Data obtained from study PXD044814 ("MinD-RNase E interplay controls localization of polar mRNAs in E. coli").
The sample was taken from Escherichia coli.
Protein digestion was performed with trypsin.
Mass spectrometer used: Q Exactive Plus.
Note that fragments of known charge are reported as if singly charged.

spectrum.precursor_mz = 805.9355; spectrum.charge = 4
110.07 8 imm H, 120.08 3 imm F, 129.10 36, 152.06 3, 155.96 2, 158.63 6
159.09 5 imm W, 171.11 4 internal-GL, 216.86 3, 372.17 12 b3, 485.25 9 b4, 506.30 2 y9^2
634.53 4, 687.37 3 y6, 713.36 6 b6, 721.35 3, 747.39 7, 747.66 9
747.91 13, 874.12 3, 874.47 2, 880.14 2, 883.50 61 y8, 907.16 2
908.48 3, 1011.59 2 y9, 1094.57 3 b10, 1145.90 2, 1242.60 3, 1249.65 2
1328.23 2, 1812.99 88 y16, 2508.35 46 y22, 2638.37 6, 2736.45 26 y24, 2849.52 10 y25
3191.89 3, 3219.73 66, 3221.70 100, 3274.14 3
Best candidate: FSHLVEPGLNWKPTFIDEVKPVNVEAVR
Confidence: highly likely, 90%
Molecular formula: C150H230N38O41 | Precursor mass error: +1.5 ppm | Bonds covered: 8 of 27 | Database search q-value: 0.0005 | Protein: Protein HflK (hflK, P0ABC8) | Position in protein: 114-141 | Organism: Escherichia coli | Measured neutral mass: 3219.713 Da